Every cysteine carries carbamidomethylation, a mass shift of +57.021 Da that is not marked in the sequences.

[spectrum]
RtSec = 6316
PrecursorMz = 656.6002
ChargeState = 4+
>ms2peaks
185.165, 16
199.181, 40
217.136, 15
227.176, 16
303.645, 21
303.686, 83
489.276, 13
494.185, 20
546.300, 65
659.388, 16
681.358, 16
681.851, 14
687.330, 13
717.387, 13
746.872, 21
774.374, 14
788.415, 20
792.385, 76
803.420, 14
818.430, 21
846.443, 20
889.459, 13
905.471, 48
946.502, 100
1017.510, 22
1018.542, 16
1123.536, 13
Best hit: KVDFSNTIIIMTSNLGATALRDDK
Match confidence: good, 90%
Alternatives: none
Modified residues: none
Calculated mass: 2622.3687 Da
Error: +1.1 ppm
Bond coverage: 9 of 23
Taxon: Streptococcus mutans
Stretches of unproven order: K1-T7, T12-L15, A19-K24
Annotation:
199.181 internal II-CO
227.176 internal II
681.358 y13++
717.387 y6+
746.872 y14++
774.374 b7-H2O+
792.385 b7+
803.420 y15++
818.430 y7+
889.459 y8+
905.471 b8+
946.502 y9+
1018.542 b9+

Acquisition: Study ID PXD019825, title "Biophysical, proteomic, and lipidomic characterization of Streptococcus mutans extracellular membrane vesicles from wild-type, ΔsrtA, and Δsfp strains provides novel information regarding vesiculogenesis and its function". The biological source of the sample is Streptococcus mutans serotype C. Streptococcus mutans wild type and deletion mutants of sortase A and the 4'-phosphopantetheinyl transferase Sfp were compared. These runs are the proteomes of cytoplasmic membrane preparations from each strain. The design tests how the gene deletions change the membrane proteome. Sample details: material: cytoplasmic membrane; medium: Terleckyj defined medium; genotype: wild type. Digestion of the proteins employed trypsin. The mass spectrometer used for acquisition was Q Exactive HF.